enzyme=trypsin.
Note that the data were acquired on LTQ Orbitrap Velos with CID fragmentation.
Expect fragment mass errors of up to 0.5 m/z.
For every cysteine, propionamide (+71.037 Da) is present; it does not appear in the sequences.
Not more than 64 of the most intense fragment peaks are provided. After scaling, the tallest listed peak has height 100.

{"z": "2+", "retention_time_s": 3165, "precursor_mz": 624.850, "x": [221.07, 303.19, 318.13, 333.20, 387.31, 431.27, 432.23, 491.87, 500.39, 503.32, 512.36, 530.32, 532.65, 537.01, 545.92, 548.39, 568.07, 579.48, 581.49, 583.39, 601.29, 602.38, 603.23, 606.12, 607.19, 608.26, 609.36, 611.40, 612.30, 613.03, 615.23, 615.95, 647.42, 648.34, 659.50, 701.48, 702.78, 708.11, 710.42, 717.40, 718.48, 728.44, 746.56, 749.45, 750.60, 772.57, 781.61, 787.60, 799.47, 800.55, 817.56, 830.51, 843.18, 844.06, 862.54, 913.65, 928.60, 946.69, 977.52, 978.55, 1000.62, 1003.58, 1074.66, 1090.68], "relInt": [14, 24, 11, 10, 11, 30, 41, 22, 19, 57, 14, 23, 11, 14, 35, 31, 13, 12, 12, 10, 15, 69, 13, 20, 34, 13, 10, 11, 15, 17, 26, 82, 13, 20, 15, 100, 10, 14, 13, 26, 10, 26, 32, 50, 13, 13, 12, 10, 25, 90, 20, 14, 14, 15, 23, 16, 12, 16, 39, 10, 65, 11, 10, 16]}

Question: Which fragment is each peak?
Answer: {"303.19": "y3 +GAR", "432.23": "y4 +E", "503.32": "y5 +A", "602.38": "y6 +V", "701.48": "y7 +V", "800.55": "y8 +V", "913.65": "y9 +I", "1000.62": "y10 +S", "548.39": "b5", "647.42": "b6 +V", "746.56": "b7 +V", "817.56": "b8 +A", "946.69": "b9 +E", "1003.58": "b10 +G", "1074.66": "b11 +A", "318.13": "b3-H2O", "431.27": "b4-H2O", "530.32": "b5-H2O", "728.44": "b7-H2O", "799.47": "b8-H2O", "928.60": "b9-H2O", "615.95": "precursor-H2O(2+)", "603.23": "y6 isotope"}

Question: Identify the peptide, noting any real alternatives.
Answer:
  TFSIVVVAEGAR (0.99)

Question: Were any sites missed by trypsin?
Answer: Zero missed sites.

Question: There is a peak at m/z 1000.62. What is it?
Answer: m/z 1000.62: y10, the last 10 residues (SIVVVAEGAR), charge 1+.

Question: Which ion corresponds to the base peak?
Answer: The ion y7 accounts for m/z 701.48: the last 7 residues (VVAEGAR), charge 1+.